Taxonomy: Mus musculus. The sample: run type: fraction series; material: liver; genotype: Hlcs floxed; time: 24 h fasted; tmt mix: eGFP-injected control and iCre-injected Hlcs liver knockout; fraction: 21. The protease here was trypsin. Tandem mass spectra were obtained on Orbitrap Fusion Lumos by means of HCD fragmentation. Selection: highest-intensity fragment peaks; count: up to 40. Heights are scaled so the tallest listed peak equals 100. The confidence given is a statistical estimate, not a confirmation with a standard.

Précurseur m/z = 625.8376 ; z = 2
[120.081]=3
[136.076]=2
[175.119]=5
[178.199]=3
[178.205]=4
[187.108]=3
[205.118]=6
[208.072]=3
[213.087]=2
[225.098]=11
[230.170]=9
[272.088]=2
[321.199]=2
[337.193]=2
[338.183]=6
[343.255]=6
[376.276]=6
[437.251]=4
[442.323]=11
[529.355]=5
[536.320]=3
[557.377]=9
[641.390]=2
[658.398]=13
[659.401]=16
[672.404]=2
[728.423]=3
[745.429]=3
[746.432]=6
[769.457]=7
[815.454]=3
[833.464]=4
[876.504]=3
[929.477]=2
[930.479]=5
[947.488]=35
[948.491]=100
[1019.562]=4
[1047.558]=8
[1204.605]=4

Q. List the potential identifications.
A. (tmt)-LVSESSDVVS (prob. 0.99)

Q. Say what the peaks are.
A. y2-H2O 187.108; y2 205.118; whole tag 230.170; b1 343.255; b2 442.323; b3 529.355; b4 658.398; b5 745.429; b7-H2O 929.477; b7 947.488

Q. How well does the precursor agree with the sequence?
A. Compared with the calculated m/z (625.8375), the error amounts to +0.2 ppm.

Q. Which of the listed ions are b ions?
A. b1, b2, b3, b4, b5 and b7.